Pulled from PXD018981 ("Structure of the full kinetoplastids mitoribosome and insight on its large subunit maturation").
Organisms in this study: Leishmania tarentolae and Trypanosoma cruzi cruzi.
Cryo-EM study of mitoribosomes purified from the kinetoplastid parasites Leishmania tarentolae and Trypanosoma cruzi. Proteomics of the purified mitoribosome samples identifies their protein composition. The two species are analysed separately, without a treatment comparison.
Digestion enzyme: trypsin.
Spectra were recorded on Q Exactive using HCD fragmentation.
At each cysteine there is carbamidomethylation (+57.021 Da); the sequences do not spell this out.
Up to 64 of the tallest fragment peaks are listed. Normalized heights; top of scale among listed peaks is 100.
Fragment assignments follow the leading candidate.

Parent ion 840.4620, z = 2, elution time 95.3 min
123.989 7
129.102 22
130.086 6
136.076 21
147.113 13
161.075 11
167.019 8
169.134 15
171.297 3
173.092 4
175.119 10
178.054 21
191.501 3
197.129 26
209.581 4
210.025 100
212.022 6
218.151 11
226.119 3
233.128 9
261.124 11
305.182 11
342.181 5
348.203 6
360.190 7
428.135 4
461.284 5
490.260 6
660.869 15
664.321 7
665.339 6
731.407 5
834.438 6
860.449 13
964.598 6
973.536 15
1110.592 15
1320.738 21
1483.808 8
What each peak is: 147.113 y1 | 218.151 y2 | 305.182 y3 | 490.260 y5 | 731.407 y7 | 860.449 y8 | 973.536 y9 | 1110.592 y10 | 1320.738 y12 | 660.869 y12++ | 197.129 b2 | 360.190 b3 | 129.102 y1-H2O | 130.086 y1-NH3 | 342.181 b3-H2O | 169.134 a2 | 233.128 PY-CO internal | 261.124 PY internal | 348.203 PLH internal | 136.076 immonium Y
Candidate peptides: {"VPYPLHIELQNASAK": 0.99}
PTMs: none; Formula: C77H122N20O22; Precursor mass error: +3.1 ppm; Protein: Large ribosomal subunit protein uL15/eL18 domain-containing protein (LtaPh_1600200, A0A640KE63); Taxon: Leishmania tarentolae; Residues the ladder does not order: V1-P2, P4-L5, L9-Q10, N11-A12